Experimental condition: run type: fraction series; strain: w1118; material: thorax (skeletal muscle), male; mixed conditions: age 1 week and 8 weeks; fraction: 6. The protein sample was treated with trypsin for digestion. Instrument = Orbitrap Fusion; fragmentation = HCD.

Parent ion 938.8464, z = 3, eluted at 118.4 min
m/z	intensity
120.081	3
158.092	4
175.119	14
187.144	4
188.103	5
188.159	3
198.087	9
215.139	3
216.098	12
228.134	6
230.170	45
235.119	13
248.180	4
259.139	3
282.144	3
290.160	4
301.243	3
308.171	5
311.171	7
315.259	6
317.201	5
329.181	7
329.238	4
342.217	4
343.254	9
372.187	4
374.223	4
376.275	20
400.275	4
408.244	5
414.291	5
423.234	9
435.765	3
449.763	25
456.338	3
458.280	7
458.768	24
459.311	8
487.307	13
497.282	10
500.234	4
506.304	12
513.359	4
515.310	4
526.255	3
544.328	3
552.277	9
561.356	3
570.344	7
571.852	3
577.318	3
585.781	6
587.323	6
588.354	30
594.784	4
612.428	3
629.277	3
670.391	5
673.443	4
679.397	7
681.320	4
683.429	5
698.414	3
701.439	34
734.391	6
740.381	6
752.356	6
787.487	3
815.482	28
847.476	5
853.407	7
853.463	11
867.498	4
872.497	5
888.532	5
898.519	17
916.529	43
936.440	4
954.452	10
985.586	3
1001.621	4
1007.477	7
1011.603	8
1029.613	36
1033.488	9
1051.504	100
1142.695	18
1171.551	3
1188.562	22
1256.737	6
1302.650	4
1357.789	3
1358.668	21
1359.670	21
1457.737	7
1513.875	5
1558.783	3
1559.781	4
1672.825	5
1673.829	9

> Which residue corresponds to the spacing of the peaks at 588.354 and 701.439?
The distance between the peaks is 113.085, which fits the residue mass of leucine or isoleucine (L/I), 113.084.

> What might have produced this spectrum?
[+229.1629]-SGLTINTLINTVGIHPTTAEEFTR
Probability: 99%

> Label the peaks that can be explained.
120.081 (immonium F) | 158.092 (y1-NH3) | 175.119 (y1) | 187.144 (int(LT-CO)) | 188.103 (int(NT-CO)) | 198.087 (int(NT-H2O)) | 215.139 (int(LT)) | 216.098 (int(NT)) | 228.134 (int(IN)) | 230.170 (intact tag) | 235.119 (int(HP)) | 259.139 (y2-NH3) | 308.171 (int(GIH)) | 311.171 (int(TIN-H2O)) | 317.201 (b1) | 329.181 (int(TIN)) | 372.187 (int(NTVG)) | 374.223 (b2) | 423.234 (y3) | 459.311 (a3) | 487.307 (b3) | 500.234 (int(PTTAE)) | 526.255 (y9^2+) | 552.277 (y4) | 570.344 (b4-H2O) | 585.781 (y10-H2O^2+) | 588.354 (b4) | 594.784 (y10^2+) | 629.277 (int(PTTAEE)) | 673.443 (a5) | 681.320 (y5) | 683.429 (b5-H2O) | 701.439 (b5) | 752.356 (y6) | 787.487 (a6) | 815.482 (b6) | 853.407 (y7) | 888.532 (a7) | 898.519 (b7-H2O) | 916.529 (b7) | 936.440 (y8-H2O) | 954.452 (y8) | 1001.621 (a8) | 1011.603 (b8-H2O) | 1029.613 (b8) | 1033.488 (y9-H2O) | 1051.504 (y9) | 1142.695 (b9) | 1188.562 (y10) | 1256.737 (b10) | 1357.789 (b11) | 1358.668 (y12) | 1359.670 (y12 isotope) | 1457.737 (y13) | 1513.875 (b13) | 1558.783 (y14) | 1559.781 (y14 isotope) | 1672.825 (y15) | 1673.829 (y15 isotope)